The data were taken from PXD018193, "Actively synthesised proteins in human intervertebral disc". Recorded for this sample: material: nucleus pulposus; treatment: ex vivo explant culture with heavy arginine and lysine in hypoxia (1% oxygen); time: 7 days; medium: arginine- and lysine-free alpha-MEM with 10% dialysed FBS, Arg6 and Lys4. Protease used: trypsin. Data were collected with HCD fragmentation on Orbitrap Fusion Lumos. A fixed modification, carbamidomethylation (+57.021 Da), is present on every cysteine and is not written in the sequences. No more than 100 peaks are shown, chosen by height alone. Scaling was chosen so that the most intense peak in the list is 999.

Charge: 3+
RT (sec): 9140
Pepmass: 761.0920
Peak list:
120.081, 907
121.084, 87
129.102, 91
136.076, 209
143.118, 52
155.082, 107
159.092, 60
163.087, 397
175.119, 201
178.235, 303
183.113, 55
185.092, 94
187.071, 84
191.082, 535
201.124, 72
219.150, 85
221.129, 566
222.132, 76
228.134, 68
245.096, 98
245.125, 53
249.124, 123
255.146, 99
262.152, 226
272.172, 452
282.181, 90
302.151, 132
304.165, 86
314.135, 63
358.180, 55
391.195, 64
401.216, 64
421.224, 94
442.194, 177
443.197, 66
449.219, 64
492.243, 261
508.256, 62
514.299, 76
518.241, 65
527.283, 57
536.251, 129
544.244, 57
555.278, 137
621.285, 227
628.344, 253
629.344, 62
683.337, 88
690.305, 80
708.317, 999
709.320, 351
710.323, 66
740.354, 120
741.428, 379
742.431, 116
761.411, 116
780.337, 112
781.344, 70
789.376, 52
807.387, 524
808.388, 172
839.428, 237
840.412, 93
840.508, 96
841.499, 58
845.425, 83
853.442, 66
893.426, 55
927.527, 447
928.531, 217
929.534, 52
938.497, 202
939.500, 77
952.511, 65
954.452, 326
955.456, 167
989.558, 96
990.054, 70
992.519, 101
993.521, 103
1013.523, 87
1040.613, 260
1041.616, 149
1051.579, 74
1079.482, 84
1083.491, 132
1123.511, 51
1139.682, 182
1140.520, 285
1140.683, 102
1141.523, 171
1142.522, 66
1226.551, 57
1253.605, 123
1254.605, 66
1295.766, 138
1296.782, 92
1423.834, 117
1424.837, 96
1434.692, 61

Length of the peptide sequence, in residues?
A total of 20 residues.

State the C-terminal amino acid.
Arginine, written R.

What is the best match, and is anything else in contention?
[+43.0058]-FLPSEQIQGVVISVINLEPR
Assignment confidence: 0.90

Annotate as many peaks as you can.
imm(F) (120.081); imm(F) iso1 (121.084); a1+ (163.087); y1+ (175.119); b1+ (191.082); y2-NH3+ (255.146); y2+ (272.172); b2+ (304.165); internal-PSE (314.135); b3+ (401.216); internal-PSEQ (442.194); internal-PSEQ iso1 (443.197); y4+ (514.299); internal-PSEQI (555.278); y5+ (628.344); y5+ iso1 (629.344); internal-PSEQIQ (683.337); y6+ (741.428); y6+ iso1 (742.431); y8+ (927.527); y8+ iso1 (928.531); y8+ iso2 (929.534); y18++ (989.558); y18++ iso1 (990.054); y9+ (1040.613); y9+ iso1 (1041.616); y10+ (1139.682); y10+ iso1 (1140.683); y12+ (1295.766); y13+ (1423.834); y13+ iso1 (1424.837)

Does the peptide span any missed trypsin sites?
Zero.

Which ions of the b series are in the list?
b1, b2 and b3.

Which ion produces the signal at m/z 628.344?
For m/z 628.344, the assignment is y5+: the last 5 residues (NLEPR), charge 1+.